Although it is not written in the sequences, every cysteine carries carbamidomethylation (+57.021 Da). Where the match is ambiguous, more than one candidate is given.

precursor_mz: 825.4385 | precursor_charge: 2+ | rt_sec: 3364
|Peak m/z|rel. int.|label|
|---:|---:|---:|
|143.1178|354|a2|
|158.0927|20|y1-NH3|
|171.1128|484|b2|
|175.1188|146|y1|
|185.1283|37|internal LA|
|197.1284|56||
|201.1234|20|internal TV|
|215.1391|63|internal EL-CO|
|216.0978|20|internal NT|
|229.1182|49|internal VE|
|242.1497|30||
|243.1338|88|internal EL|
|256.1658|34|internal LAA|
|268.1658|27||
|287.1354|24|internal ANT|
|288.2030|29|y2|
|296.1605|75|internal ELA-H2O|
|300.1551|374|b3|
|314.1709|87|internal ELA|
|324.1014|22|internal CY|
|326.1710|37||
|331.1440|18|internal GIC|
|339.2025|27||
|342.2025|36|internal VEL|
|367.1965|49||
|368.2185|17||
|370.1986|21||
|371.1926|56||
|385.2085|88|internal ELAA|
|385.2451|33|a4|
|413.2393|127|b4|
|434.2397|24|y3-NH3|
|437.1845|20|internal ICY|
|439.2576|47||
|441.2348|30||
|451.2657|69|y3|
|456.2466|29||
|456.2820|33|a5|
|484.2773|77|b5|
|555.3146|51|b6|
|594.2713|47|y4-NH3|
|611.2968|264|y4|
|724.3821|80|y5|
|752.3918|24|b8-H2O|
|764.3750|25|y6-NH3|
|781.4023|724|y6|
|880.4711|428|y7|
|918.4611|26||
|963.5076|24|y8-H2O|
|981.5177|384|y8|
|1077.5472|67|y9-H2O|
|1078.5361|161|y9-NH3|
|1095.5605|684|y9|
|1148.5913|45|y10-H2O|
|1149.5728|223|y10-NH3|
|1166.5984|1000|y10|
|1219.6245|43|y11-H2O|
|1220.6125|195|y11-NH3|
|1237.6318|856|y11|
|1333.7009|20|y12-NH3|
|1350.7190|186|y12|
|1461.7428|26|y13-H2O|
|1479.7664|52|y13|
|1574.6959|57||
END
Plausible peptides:
* AVELAANTVGICYIR (99%)
Modifications: only the fixed ones | Elemental formula: C72H120N20O22S | Calculated mass: 1648.8607 Da | Precursor error: +1.1 ppm | Bonds covered: 13 of 14

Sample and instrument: Sample source (organism): Schistosoma mansoni. Recorded for this sample: material: esophageal fragment; time: adult, 45 days after mouse infection. enzyme=trypsin.